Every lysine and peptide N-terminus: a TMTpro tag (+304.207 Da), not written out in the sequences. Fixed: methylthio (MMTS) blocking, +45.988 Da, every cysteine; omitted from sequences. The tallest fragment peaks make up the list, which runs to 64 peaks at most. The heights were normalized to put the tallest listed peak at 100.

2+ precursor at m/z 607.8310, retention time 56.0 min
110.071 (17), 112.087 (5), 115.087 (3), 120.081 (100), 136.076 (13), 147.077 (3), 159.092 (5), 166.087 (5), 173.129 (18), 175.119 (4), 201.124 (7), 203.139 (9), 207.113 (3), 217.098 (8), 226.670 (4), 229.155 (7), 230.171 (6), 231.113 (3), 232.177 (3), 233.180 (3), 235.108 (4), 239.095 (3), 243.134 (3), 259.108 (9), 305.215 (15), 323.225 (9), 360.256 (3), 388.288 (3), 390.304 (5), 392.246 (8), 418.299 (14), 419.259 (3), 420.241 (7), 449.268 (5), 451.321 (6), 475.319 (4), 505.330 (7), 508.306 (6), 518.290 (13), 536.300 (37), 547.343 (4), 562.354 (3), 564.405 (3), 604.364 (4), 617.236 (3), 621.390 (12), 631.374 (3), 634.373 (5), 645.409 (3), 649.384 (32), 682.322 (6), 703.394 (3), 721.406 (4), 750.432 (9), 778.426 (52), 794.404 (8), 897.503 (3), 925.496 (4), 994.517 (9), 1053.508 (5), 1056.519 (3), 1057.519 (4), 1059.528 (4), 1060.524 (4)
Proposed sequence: SGSLEFSIA
Probability correct: 0.99
Formula: C48[13C]7H88N10[15N]2O18
Monoisotopic mass: 1213.6515 Da
Explained intensity: 62%
Protein match: Coatomer subunit delta (ARCN1, P48444)
Neutral mass: 1213.647 Da
Peptide ends: one end was not made by the enzyme
Peak annotations: 203.139 is y(2), 392.246 is b(1), 449.268 is b(2), 536.300 is b(3), 649.384 is b(4), 778.426 is b(5), 925.496 is b(6), 518.290 is b(3)-H2O, 631.374 is b(4)-H2O, 994.517 is b(7)-H2O, 508.306 is a(3), 621.390 is a(4), 750.432 is a(5), 897.503 is a(6), 173.129 is internal-SL-CO, 201.124 is internal-SL, 207.113 is internal-FS-CO, 217.098 is internal-FS-H2O, 235.108 is internal-FS, 243.134 is internal-LE, 120.081 is Imm-F, 305.215 is cleaved tag

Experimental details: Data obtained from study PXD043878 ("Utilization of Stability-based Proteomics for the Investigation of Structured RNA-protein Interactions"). In terms of species, the sample is from Homo sapiens. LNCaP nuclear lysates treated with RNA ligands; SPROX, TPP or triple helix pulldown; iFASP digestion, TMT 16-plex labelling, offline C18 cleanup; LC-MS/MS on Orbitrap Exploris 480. Experimental condition: strain: LNCaP; material: nuclear lysate. Digestion of the proteins employed trypsin. Note that the data were acquired on Orbitrap Exploris 480 with HCD fragmentation.